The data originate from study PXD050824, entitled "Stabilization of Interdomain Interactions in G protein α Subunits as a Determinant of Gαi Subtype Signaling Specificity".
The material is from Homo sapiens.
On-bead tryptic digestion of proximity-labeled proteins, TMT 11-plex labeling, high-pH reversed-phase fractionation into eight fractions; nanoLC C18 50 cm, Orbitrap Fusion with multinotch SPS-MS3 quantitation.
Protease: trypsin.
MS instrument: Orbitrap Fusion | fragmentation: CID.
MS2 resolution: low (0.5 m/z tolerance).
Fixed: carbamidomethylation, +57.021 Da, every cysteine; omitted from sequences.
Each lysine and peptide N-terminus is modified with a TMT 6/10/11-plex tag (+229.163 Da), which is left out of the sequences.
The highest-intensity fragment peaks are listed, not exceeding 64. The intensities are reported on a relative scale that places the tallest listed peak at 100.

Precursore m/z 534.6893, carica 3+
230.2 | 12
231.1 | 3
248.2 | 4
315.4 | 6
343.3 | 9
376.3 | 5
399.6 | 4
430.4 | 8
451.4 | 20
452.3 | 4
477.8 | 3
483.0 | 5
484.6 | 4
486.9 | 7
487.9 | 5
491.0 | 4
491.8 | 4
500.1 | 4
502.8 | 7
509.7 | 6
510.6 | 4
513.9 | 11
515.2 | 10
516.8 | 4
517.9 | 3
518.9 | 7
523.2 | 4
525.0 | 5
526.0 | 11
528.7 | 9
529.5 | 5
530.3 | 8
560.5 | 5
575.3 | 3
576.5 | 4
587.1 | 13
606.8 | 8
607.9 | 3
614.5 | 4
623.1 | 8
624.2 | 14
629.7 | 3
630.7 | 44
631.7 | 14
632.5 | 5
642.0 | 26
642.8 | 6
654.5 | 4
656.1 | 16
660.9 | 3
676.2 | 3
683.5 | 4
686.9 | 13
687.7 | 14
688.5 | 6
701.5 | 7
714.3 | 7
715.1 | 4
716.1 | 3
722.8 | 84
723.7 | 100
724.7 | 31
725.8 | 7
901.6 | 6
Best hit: ISLSAPAKK
Estimated confidence: 0.99
Next best: none found
Elemental formula: C65[13C]12H135N14[15N]3O18; Theoretical neutral mass: 1601.0485 Da; Precursor mass error: -1.5 ppm; Share of listed intensity explained: 17%; Bonds covered: 4 of 8; Source protein: E3 ubiquitin-protein ligase RBBP6 (RBBP6, Q7Z6E9); Taxon: Homo sapiens; Precursor neutral mass: 1601.046 Da; Residues whose order the peaks leave open: L3-A5, P6-K8
Matched peaks:
b1 343.3
y1 376.3
b2 430.4
y4++ 451.4
y7++ 587.1
y8++ 630.7
b5 701.5
y4 901.6